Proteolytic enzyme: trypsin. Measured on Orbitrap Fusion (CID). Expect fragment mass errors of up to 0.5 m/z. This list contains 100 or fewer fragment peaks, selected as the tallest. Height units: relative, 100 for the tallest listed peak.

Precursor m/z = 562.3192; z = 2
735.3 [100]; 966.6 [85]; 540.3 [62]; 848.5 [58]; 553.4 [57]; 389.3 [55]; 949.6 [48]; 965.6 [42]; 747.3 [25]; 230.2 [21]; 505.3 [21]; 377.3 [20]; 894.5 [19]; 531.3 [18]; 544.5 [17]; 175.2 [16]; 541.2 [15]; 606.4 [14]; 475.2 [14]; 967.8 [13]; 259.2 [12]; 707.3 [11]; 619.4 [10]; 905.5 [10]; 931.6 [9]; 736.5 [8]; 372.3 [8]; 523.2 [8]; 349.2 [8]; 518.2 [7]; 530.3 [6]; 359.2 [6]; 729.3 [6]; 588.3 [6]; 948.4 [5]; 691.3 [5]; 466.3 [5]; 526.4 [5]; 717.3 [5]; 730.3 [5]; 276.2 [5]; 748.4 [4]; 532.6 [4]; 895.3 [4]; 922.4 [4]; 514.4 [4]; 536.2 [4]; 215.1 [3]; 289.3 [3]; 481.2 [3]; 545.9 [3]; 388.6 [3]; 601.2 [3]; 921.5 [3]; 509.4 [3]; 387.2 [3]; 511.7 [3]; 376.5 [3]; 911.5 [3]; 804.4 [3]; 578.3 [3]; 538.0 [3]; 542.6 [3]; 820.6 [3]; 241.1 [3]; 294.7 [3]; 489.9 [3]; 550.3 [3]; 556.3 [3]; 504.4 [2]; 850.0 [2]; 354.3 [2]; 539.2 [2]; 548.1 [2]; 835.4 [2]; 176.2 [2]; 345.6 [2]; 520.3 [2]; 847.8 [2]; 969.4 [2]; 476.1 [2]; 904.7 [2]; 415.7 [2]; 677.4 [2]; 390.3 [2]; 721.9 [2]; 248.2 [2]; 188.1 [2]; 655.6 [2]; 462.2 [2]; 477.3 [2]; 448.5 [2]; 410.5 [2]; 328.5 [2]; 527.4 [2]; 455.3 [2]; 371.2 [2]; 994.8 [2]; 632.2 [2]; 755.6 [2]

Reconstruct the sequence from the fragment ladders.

A precursor at m/z 562.3192 with charge 2+ means a neutral mass of 1122.624 Da.

y fragments, read from the C-terminus, starting with one water and one proton (19.018):
y1 175.2: +156.2 = R
y2 276.2: +101.0 = T
y3 389.3: +113.1 = L/I
y5 619.4: +230.1 = possibly D + D, or E + T, or M + V (order not shown)
y6 747.3: +127.9 = Q
From the last y ion up to MH+: 376.3 = F with the terminal +229.16

From a start of one proton (1.007), the b ions read from the N-terminal end:
b1 377.3: +376.3 = F with the terminal +229.16
b2 505.3: +128.0 = Q
b3 606.4: +101.1 = T
b4 735.3: +128.9 = E
b5 848.5: +113.2 = L/I
b6 949.6: +101.1 = T
Step from the final b ion to the whole peptide (MH+ - H2O): 156.0 = R

So the match is (tmt)-FQTELTR, and its mass works out to 1122.624 Da. The steps do not tell L from I, so the letters chosen there are not shown by the ladders.

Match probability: 99%
Annotation: 175.2 (y1), 259.2 (y2-NH3), 276.2 (y2), 349.2 (a1), 372.3 (y3-NH3), 377.3 (b1), 389.3 (y3), 390.3 (y3 iso1), 505.3 (b2), 553.4 (precursor-H2O 2+), 578.3 (a3), 606.4 (b3), 619.4 (y5), 735.3 (b4), 736.5 (b4 iso1), 747.3 (y6), 748.4 (y6 iso1), 848.5 (b5), 931.6 (b6-H2O), 949.6 (b6)